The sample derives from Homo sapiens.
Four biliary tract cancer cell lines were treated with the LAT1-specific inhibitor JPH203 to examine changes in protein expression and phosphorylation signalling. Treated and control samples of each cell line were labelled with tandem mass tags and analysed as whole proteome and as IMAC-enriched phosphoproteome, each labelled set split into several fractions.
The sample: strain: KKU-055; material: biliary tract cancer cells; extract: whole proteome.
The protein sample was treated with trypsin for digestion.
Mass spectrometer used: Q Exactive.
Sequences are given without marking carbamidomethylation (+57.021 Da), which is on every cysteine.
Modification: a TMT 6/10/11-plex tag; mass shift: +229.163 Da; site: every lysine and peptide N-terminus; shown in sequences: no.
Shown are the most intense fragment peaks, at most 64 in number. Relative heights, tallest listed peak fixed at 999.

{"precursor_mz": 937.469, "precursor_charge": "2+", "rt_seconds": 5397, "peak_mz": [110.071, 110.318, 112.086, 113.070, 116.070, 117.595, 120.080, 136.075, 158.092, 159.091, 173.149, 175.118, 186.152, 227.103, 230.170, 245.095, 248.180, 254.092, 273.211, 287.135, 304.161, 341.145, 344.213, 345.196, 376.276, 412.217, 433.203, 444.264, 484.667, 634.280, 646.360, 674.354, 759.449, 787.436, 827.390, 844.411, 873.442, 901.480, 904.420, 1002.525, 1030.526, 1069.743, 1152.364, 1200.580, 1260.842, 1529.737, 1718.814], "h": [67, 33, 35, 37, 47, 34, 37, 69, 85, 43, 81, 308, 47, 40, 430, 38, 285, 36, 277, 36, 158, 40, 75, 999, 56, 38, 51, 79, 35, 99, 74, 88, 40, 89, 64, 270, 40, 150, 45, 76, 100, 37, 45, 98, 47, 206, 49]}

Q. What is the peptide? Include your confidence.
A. N(deam)VTELNEPLSNEER
How sure: firm, 99%

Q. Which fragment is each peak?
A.
| m/z | ion |
|---|---|
| 175.118 | y1 |
| 304.161 | y2 |
| 433.203 | y3 |
| 634.280 | y5 |
| 844.411 | y7 |
| 1200.580 | y10 |
| 1529.737 | y13 |
| 345.196 | b1 |
| 444.264 | b2 |
| 674.354 | b4 |
| 787.436 | b5 |
| 901.480 | b6 |
| 1030.526 | b7 |
| 158.092 | y1-NH3 |
| 287.135 | y2-NH3 |
| 827.390 | y7-NH3 |
| 646.360 | a4 |
| 1002.525 | a7 |
| 227.103 | internal EP |
| 341.145 | internal NEP |
| 412.217 | internal PLSN |
| 112.086 | imm R-NH3 |
| 230.170 | whole tag |

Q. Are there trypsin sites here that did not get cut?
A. None were missed.